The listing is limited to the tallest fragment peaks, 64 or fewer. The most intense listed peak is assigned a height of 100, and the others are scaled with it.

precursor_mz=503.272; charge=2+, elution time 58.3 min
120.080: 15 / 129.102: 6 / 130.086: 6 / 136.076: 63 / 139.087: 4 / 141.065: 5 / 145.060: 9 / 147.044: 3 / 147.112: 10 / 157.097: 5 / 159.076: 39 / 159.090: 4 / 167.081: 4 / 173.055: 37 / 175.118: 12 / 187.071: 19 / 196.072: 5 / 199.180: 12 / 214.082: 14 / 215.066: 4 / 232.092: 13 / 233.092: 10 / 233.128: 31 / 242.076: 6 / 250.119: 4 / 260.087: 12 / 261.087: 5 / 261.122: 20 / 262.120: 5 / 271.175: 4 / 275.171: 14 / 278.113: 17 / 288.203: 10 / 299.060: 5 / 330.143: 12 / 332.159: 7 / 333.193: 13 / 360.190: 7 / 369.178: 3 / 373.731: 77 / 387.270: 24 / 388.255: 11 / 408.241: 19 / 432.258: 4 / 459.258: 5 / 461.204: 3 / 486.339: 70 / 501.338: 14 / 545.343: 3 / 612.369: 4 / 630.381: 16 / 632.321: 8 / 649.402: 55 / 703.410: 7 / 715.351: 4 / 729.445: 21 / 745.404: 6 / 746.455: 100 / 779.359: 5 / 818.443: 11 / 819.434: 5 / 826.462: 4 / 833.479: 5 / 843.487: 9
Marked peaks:
* 175.118 = y(1)
* 288.203 = y(2)
* 387.270 = y(3)
* 486.339 = y(4)
* 649.402 = y(5)
* 746.455 = y(6)
* 373.731 = y(6)(2+)
* 833.479 = y(7)
* 173.055 = b(2)
* 260.087 = b(3)
* 271.175 = y(2)-17
* 408.241 = y(7)-18(2+)
* 242.076 = b(3)-18
* 145.060 = a(2)
* 232.092 = a(3)
* 233.128 = internal PY-28
* 261.122 = internal PY
* 360.190 = internal PYV
* 459.258 = internal PYVV
* 136.076 = imm. Y
Candidate: DGSPYVVLR
Estimated confidence: 0.99
Modifications: none
Monoisotopic mass: 1004.5291 Da
Intensity explained: 60%
Backbone bonds with an ion: 7 of 8
Organism: Marchantia polymorpha
Likely co-fragmented peptide: YNVELIGAK [z=2] - y(1) 147.112, y(3) 275.171, b(2) 278.113, y(4) 388.255, y(5) 501.338, y(6) 630.381, y(7) 729.445, y(8) 843.487

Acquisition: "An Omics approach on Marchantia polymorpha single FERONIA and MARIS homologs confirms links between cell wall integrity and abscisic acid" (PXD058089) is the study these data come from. Derived from Marchantia polymorpha. Sample conditions: run type: fraction series; material: thallus with rhizoids; pooled conditions: Tak-1, Tak-2, Mpfer-1, Mpmri-1; extract: strong cation exchange fractionation; fraction: SCX fraction 5. Digestion protease: trypsin. MS2 spectra: HCD, acquired on Q Exactive Plus.